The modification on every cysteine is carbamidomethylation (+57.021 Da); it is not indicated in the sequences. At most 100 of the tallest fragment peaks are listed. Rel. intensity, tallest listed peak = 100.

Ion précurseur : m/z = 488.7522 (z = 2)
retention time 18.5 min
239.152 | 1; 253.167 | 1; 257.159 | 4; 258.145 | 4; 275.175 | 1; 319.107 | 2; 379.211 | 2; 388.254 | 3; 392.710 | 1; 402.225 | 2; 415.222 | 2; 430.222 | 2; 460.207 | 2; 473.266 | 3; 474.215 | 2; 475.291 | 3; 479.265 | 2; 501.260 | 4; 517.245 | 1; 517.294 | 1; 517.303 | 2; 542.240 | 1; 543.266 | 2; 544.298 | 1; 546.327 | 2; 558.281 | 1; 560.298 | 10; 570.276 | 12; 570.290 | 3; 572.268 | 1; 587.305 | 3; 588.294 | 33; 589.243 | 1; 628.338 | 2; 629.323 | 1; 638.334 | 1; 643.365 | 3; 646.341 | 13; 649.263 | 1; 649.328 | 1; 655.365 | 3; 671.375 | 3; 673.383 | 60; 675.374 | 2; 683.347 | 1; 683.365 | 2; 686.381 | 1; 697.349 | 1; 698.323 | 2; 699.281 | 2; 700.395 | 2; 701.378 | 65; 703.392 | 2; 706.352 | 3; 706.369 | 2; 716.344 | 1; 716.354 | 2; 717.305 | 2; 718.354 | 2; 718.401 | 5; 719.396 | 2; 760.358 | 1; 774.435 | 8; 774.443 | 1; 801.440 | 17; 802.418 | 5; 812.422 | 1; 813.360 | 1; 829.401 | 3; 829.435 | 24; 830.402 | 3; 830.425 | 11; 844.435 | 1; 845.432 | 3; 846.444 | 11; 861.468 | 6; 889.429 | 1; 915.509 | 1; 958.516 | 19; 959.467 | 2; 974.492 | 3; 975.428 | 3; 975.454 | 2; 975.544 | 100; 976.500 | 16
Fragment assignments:
388.254 y3
517.294 y4
646.341 y5
774.435 y6
861.468 y7
460.207 b4
589.243 b5
717.305 b6
830.402 b7
628.338 y5-H2O
629.323 y5-NH3
379.211 y6-NH3++
844.435 y7-NH3
699.281 b6-H2O
813.360 b7-NH3
976.500 precursor
Suggested sequence: DSKEEQLK, high
Molecular formula: C40H69N11O17
Theoretical neutral mass: 975.4873 Da
Precursor error: +2.6 ppm
Explained intensity: 12%
Neutral mass: 975.490 Da
Peptide ends: one end was not made by the enzyme

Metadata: Species: Chryseobacterium nematophagum. Conditions of this sample: material: culture supernatant (secreted proteins); time: overnight culture; extract: TCA precipitation. Digestion: trypsin. MS instrument: timsTOF HT.